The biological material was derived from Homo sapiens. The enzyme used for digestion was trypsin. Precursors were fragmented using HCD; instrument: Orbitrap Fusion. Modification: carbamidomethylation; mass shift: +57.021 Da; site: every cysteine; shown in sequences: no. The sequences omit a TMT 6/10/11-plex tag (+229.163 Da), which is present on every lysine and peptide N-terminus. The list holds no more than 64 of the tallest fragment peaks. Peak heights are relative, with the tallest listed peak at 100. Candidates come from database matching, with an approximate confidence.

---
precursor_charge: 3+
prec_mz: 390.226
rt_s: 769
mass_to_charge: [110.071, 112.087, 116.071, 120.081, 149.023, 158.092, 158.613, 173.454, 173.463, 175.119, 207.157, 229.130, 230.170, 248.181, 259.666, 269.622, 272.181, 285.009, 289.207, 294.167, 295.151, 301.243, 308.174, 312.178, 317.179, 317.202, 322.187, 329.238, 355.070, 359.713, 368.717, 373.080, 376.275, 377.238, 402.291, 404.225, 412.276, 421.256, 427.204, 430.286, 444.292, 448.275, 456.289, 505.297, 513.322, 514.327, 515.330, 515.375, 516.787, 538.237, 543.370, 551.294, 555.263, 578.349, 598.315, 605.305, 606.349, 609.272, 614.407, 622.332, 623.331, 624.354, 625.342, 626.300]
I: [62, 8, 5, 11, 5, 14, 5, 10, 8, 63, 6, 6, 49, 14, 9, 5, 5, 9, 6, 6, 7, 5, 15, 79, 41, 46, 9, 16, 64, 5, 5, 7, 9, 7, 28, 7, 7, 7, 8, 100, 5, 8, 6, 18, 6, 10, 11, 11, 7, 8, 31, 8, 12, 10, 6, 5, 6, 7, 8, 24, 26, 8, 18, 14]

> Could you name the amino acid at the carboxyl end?
R, that is, arginine.

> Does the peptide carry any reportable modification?
Modifications to report: none.

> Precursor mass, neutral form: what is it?
1167.656 Da = 3 × (m/z − 1.00728).

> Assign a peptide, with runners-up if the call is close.
SLIAQDHR
Match confidence: 99%

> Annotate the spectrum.
110.071 -> H immonium, 112.087 -> R-NH3 immonium, 158.092 -> y1-NH3+, 175.119 -> y1+, 230.170 -> tag ion, 269.622 -> y4-NH3++, 289.207 -> a1+, 294.167 -> y2-H2O+, 295.151 -> y2-NH3+, 312.178 -> y2+, 317.202 -> b1+, 402.291 -> a2+, 412.276 -> b2-H2O+, 427.204 -> y3+, 430.286 -> b2+, 515.375 -> a3+, 538.237 -> y4-NH3+, 543.370 -> b3+, 555.263 -> y4+, 609.272 -> y5-NH3+, 614.407 -> b4+, 626.300 -> y5+

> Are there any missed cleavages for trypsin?
No, none.

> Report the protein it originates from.
Rho guanine nucleotide exchange factor 10 (ARHGEF10, O15013), residues 379 to 386.

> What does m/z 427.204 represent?
m/z 427.204 is y3+: the last 3 residues (DHR), charge 1+.

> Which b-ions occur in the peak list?
b1, b2, b3 and b4.